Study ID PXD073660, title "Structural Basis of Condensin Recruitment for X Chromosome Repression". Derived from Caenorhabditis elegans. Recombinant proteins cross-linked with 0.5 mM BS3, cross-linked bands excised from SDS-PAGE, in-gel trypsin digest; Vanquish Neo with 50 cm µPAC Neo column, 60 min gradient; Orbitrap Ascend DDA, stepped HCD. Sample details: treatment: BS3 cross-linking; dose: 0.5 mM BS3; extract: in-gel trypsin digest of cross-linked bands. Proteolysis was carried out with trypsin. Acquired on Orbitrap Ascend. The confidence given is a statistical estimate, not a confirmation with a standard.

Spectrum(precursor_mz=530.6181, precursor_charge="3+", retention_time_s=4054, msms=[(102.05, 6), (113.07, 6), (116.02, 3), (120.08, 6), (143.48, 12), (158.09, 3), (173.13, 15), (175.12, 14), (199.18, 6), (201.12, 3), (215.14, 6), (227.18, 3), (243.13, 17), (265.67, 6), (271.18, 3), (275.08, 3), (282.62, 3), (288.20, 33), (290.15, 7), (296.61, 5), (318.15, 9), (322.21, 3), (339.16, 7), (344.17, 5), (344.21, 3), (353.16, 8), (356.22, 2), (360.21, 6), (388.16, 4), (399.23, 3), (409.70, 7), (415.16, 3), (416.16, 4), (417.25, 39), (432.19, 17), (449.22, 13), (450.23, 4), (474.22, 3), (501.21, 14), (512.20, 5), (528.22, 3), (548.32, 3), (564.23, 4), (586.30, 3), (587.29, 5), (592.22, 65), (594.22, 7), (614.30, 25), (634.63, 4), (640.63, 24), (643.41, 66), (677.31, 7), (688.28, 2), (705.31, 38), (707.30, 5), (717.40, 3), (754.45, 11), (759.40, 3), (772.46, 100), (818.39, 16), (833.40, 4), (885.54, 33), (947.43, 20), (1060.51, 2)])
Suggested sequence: (cam)-M(ox)INC(cam)LLELLELR [favoured]
Observed mass: 1588.832 Da
Annotation: 102.05: immonium E; 158.09: y1-NH3; 175.12: y1; 199.18: int(LL-CO); 215.14: int(LE-CO); 227.18: int(LL); 243.13: int(LE); 265.67: y4²⁺; 271.18: y2-NH3; 275.08: int(NC(cam)); 288.20: y2; 290.15: a2; 318.15: b2; 322.21: y5²⁺; 356.22: int(LLE); 388.16: int(INC(cam)); 399.23: y3-H2O; 415.16: b3-NH3; 417.25: y3; 432.19: b3; 528.22: b4-CH4SO; 564.23: a4; 592.22: b4; 643.41: y5; 677.31: a5; 688.28: b5-NH3; 705.31: b5; 754.45: y6-H2O; 772.46: y6; 818.39: b6; 885.54: y7; 947.43: b7; 1060.51: b8